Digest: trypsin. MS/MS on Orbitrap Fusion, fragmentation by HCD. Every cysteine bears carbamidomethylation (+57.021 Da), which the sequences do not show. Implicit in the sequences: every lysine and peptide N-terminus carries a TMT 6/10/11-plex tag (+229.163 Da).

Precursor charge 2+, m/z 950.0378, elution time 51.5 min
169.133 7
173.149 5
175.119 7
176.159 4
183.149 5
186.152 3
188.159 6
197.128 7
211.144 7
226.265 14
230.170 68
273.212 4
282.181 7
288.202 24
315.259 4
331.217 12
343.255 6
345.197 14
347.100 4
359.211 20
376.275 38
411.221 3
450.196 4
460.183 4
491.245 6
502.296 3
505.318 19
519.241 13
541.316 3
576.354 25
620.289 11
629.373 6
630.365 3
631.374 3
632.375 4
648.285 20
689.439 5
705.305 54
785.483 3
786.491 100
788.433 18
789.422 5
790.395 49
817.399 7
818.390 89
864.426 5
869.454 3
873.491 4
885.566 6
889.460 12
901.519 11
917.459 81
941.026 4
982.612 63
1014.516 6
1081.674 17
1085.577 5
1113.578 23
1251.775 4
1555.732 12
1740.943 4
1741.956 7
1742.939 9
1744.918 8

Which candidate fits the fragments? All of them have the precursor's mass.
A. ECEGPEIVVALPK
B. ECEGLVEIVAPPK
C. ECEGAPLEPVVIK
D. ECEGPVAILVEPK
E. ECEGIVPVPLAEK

ECEGIVPVPLAEK, listed as E. b and y ions that find a matching peak: 6 for A, 10 for B, 6 for C, 6 for D and 17 for E.

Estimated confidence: firm, 99%
Fragment ions:
786.491  y5+
818.390  b5+
917.459  b6+
230.170  intact tag
982.612  y7+
705.305  b4+
790.395  a5+
376.275  y1+
576.354  y3+
1113.578  b8+
359.211  b1+
648.285  b3+
505.318  y2+
1081.674  y8+
519.241  b2+
331.217  a1+
889.460  a6+
620.289  a3+
282.181  PLA internal
197.128  VP internal
211.144  PL internal
169.133  VP-CO internal
885.566  y6+
491.245  a2+
1014.516  b7+
183.149  PL-CO internal
1085.577  a8+
689.439  y4+
1251.775  y10+
941.026  precursor-H2O++
347.100  CEG internal
460.183  CEGI internal
411.221  PLAE internal